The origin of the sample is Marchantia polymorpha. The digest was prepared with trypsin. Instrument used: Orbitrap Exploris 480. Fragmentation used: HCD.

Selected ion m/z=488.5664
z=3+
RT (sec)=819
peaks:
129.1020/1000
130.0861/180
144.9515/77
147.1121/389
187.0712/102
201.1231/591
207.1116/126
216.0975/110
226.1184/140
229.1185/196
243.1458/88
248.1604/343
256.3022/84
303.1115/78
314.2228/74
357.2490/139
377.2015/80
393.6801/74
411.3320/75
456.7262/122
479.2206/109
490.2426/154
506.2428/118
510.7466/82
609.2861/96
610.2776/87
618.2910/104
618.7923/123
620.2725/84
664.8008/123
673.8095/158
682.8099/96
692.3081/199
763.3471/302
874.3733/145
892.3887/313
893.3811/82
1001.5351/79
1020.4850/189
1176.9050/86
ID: VETNKEAGEEETK (confidence 99%)
Formula: C59H98N16O27; Theoretical neutral mass: 1462.6787 Da; Explained intensity: 74%; Bonds covered: 10 of 12; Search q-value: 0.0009; Neutral mass: 1462.677 Da
Identified fragments: [(129.10, "y1-H2O"), (130.09, "y1-NH3"), (147.11, "y1"), (187.07, "int GE"), (201.12, "a2"), (216.10, "int TN"), (229.12, "b2"), (243.15, "int NK"), (248.16, "y2"), (377.20, "y3"), (506.24, "y4"), (510.75, "y9(2+)"), (609.29, "y11-H2O(2+)"), (618.29, "y11(2+)"), (618.79, "y11(2+) M+1"), (673.81, "y12-H2O(2+)"), (682.81, "y12(2+)"), (692.31, "y6"), (763.35, "y7"), (874.37, "y8-H2O"), (892.39, "y8"), (1020.49, "y9")]